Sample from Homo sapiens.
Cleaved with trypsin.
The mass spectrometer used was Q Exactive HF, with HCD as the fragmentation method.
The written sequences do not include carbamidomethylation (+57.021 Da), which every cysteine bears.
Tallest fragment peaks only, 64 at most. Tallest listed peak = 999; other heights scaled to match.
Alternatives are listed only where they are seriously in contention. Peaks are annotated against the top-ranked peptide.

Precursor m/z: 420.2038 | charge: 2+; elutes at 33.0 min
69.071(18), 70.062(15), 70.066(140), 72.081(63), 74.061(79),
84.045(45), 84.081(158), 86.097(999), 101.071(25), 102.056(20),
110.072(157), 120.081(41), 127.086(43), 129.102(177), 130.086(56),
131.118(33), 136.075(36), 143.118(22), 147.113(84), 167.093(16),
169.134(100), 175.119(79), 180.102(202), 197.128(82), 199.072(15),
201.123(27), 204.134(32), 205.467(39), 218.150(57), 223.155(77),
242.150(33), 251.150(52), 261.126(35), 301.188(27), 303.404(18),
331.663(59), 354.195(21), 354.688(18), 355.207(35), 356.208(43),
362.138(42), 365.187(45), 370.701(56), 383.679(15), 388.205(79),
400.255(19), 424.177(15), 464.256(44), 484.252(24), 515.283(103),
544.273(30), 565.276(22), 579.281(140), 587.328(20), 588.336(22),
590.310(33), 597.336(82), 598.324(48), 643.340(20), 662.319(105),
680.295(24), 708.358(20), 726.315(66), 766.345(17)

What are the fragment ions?
y1 = 147.113 | y2 = 218.150 | y3 = 365.187 | y4 = 464.256 | y5 = 579.281 | y6 = 726.315 | b2 = 261.126 | y1-H2O = 129.102 | y1-NH3 = 130.086 | y2-NH3 = 201.123 | y3-CH4SO = 301.188 | y4-CH4SO = 400.255 | y5-CH4SO = 515.283 | y6-CH4SO = 662.319 | b2-CH4SO = 197.128 | parent-CH4SO++ = 388.205 | internal M(ox)DV = 362.138 | imm(V) = 72.081 | imm(K-NH3) = 84.081 | imm(L/I) = 86.097

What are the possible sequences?
1. LM(ox)DVM(ox)AK (0.99)

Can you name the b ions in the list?
b2.

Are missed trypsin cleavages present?
None present.